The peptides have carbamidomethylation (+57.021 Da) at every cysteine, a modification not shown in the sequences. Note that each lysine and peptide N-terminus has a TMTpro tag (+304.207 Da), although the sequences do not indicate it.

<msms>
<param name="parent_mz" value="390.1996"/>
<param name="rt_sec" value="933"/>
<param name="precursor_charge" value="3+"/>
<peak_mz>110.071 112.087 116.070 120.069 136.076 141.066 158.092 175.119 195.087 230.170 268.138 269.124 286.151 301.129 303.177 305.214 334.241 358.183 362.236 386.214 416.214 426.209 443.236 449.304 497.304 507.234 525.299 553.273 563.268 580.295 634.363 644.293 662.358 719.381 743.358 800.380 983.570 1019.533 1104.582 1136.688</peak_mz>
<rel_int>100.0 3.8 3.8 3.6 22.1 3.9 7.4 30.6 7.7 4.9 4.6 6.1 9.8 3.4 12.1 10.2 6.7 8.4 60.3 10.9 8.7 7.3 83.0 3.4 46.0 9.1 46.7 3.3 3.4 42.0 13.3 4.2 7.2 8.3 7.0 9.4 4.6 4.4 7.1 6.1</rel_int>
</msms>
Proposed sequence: GYHGM[Oxidation]QR
Match confidence: 0.99
PTMs: oxidation on M5 | Molecular formula: C43[13C]7H78N14[15N]2O14S | Mass error: -0.9 ppm | Cleavages seen: 6 of 6 | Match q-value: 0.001 | Protein: Pseudouridylate synthase 1 homolog (Pus1, Q9WU56)
Fragment assignments: y1 = 175.12 | y2 = 303.18 | y4 = 507.23 | y5 = 644.29 | b1 = 362.24 | b2 = 525.30 | b3 = 662.36 | b4 = 719.38 | y1-NH3 = 158.09 | y2-NH3 = 286.15 | y3-CH4SO = 386.21 | y4-CH4SO = 443.24 | y5-CH4SO = 580.30 | y6-CH4SO = 743.36 | a1 = 334.24 | a2 = 497.30 | a3 = 634.36 | internal-HG = 195.09 | internal-YH = 301.13 | imm H = 110.07 | imm R-NH3 = 112.09 | imm Y = 136.08 | tag ion = 305.21

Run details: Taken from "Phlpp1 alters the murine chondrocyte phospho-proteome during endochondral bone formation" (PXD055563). Taxon: Mus musculus. The sample: material: chondrocytes; extract: total protein (unenriched); fraction: 09. Digested with trypsin. Spectra were acquired on Orbitrap Fusion Lumos.